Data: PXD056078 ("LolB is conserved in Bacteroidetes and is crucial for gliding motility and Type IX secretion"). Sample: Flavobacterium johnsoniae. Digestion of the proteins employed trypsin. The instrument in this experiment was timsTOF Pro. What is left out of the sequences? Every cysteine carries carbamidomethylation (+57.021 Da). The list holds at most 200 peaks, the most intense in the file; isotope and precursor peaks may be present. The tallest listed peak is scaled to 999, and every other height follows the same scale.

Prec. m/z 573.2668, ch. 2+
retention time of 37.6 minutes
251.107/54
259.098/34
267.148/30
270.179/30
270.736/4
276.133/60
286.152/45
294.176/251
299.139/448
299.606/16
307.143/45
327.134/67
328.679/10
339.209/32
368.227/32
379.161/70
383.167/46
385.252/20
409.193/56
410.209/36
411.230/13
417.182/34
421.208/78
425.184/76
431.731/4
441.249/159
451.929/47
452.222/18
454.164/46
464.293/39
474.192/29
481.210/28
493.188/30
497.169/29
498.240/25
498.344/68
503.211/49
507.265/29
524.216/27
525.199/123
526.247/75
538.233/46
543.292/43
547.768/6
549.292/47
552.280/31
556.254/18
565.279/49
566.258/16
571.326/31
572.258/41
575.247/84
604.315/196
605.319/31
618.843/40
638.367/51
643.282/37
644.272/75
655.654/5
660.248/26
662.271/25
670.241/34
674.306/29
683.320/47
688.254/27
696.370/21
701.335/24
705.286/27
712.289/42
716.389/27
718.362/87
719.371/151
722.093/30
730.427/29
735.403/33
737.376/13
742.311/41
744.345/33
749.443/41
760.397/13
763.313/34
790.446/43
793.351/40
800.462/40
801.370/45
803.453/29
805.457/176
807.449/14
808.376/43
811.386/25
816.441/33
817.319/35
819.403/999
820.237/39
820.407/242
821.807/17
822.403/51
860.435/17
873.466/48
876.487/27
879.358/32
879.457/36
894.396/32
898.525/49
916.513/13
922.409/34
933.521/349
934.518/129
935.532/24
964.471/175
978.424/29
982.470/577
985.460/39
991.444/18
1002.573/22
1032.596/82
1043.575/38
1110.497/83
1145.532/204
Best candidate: YYTNYFFK
Conf.: secure
Chemical formula: C59H72N10O14; Monoisotopic mass: 1144.5229 Da; Precursor error: -3.4 ppm; Cleavages seen: 6 of 7; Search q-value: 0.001; Termini: one end was not made by the enzyme; Order taken from the database: F7-K8
Identified fragments: 294.176: y2+ | 441.249: y3+ | 604.315: y4+ | 718.362: y5+ | 819.403: y6+ | 410.209: y6++ | 982.470: y7+ | 327.134: b2+ | 705.286: b5+ | 701.335: y5-NH3+ | 964.471: y7-H2O+ | 524.216: b4-H2O+ | 525.199: b4-NH3+ | 688.254: b5-NH3+ | 299.139: a2+ | 1145.532: p+ | 379.161: int YTN | 425.184: int NYF | 605.319: y4+ 13C | 820.407: y6+ 13C